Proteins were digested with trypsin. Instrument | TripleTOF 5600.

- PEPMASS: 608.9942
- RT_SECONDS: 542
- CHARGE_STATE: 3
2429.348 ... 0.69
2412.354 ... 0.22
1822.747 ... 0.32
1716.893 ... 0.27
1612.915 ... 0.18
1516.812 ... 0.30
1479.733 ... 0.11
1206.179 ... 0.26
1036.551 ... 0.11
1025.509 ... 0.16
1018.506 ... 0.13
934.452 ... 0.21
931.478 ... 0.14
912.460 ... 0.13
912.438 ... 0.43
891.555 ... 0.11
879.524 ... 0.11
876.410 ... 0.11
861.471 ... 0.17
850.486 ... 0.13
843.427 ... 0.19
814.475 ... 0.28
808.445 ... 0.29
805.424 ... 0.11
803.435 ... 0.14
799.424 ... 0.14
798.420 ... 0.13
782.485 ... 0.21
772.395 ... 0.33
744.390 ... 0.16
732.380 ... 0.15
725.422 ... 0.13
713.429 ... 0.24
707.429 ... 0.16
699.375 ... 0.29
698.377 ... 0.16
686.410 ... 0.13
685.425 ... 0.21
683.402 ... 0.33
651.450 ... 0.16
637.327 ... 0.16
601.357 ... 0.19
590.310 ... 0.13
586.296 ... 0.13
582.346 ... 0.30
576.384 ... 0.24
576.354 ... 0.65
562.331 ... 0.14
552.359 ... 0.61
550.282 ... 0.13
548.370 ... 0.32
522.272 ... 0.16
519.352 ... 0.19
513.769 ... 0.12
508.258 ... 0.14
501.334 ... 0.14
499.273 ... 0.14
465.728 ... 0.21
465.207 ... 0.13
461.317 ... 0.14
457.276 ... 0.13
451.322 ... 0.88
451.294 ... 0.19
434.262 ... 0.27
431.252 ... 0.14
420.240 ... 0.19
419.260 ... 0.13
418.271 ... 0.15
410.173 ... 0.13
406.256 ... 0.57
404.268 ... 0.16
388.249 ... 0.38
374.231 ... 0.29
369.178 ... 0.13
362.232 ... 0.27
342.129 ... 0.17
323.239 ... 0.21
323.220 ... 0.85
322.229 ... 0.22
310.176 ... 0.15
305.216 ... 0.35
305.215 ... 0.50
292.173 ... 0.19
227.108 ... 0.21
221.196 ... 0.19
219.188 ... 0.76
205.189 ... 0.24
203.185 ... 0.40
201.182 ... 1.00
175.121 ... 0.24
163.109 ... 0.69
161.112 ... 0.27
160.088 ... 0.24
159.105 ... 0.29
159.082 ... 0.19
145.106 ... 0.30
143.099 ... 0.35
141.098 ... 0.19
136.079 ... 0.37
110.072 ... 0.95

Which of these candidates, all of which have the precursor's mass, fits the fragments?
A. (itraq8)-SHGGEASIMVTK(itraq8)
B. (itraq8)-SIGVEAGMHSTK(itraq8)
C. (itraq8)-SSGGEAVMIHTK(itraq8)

A - (itraq8)-SHGGEASIMVTK(itraq8).

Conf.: secure, 99%
Marked peaks: 110.072 (imm. H), 451.322 (y1), 552.359 (y2), 305.215 (cleaved tag), 912.438 (b7-H2O), 772.395 (b5), 782.485 (y4), 465.728 (b7++), 843.427 (b6), 522.272 (b8++), 637.327 (b10++), 651.450 (y3), 744.390 (a5), 1025.509 (b8-H2O)